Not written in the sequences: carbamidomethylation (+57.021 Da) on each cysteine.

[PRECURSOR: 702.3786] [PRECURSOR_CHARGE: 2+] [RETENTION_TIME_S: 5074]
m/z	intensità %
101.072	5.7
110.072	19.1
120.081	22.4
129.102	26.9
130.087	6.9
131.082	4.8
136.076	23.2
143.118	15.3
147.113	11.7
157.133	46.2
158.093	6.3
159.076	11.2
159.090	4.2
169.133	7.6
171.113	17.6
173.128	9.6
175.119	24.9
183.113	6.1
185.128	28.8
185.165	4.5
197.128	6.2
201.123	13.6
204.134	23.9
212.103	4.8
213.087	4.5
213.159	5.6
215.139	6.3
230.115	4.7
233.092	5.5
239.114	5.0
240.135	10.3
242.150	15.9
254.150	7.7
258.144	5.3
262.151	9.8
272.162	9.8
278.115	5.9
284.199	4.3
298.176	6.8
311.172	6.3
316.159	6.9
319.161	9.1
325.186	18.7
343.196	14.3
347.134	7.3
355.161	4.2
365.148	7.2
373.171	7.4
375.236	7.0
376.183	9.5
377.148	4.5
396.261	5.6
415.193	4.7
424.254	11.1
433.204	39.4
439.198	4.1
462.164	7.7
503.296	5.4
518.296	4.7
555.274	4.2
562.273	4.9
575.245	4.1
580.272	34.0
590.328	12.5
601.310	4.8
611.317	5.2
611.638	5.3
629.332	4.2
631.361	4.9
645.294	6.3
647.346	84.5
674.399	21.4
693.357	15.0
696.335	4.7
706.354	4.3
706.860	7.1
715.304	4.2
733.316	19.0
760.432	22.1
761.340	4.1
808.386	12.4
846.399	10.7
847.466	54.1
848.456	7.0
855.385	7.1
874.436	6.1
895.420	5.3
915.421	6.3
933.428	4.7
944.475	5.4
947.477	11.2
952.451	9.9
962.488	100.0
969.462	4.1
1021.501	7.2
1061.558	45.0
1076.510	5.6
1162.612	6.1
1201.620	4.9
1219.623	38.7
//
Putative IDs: {"ALGTVDSIGSQLSR": "firm, 99%"}
Formula: C58H102N18O22
Share of listed intensity explained: 55%
Bonds covered: 12 of 13
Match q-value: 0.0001
Source protein: Solute carrier family 35 member F2 (Slc35f2, Q7TML3)
Residues: 16-29
Organism: Mus musculus
Neutral mass: 1402.743 Da
Interpreted peaks: 101.072 [Imm-Q]; 131.082 [internal GT-CO]; 143.118 [internal LG-CO]; 157.133 [a2+]; 158.093 [y1-NH3+]; 159.076 [internal GT]; 171.113 [internal LG]; 173.128 [internal TV-CO]; 175.119 [y1+]; 183.113 [internal TV-H2O]; 185.128 [b2+]; 201.123 [internal TV]; 240.135 [internal GTV-H2O]; 242.150 [b3+]; 254.150 [internal LGT-H2O]; 258.144 [internal GTV]; 262.151 [y2+]; 272.162 [internal LGT]; 325.186 [b4-H2O+]; 343.196 [b4+]; 373.171 [internal GTVD]; 375.236 [y3+]; 424.254 [b5-H2O+]; 503.296 [y4+]; 590.328 [y5+]; 601.310 [y12-H2O++]; 629.332 [y6-H2O+]; 647.346 [y6+]; 760.432 [y7+]; 847.466 [y8+]; 944.475 [y9-H2O+]; 962.488 [y9+]; 1061.558 [y10+]; 1162.612 [y11+]; 1201.620 [y12-H2O+]; 1219.623 [y12+]

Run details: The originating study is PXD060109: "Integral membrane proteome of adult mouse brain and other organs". Source organism: Mus musculus. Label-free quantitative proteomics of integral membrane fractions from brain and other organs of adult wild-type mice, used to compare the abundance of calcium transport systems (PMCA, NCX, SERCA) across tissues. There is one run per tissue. Experimental condition: genotype: wild type; material: intestine; extract: integral membrane fraction (carbonate-extracted); time: adult. For digestion, trypsin was used.